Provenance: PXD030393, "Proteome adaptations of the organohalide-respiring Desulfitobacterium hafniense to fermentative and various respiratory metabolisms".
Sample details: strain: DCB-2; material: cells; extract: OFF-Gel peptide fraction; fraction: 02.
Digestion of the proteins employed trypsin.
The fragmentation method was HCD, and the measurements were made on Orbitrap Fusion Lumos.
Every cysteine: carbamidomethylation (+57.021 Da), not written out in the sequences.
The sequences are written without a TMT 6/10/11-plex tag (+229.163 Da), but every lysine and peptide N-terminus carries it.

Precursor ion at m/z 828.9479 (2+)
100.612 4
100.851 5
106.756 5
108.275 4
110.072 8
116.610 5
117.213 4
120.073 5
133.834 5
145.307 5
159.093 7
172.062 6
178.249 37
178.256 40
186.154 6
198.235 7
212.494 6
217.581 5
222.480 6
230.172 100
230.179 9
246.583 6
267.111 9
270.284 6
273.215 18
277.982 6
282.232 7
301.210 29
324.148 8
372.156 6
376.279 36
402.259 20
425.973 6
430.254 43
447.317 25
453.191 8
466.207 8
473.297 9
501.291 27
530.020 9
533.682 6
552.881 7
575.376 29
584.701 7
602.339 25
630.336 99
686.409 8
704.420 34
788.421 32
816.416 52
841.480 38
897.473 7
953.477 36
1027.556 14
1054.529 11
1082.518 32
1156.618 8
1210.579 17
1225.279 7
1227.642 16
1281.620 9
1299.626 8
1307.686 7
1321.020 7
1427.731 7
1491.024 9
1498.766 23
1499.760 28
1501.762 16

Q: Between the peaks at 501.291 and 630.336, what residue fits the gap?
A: The two peaks differ by 129.045; this matches glutamate (E), residue mass 129.043.

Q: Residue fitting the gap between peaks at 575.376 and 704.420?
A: The difference is 129.044, which corresponds to glutamate (E), residue mass 129.043.

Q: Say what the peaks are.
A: 230.17 is cleaved tag, 630.34 is b4, 816.42 is b5, 430.25 is b2, 841.48 is y5, 376.28 is y1, 953.48 is b6, 704.42 is y4, 788.42 is a5, 1082.52 is b7, 301.21 is b1, 575.38 is y3, 501.29 is b3, 447.32 is y2, 602.34 is a4, 402.26 is a2, 273.22 is a1, 1210.58 is b8, 1227.64 is y8, 1027.56 is y6, 1054.53 is a7, 1281.62 is b9, 473.30 is a3, 267.11 is int(HE), 686.41 is y4-H2O, 466.21 is int(HEQA), 110.07 is immonium H, 453.19 is int(EWH), 324.15 is int(WH), 159.09 is immonium W

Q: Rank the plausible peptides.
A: AQ[Deamidated]AEWHEQAK (confidence 99%)

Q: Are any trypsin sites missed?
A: No.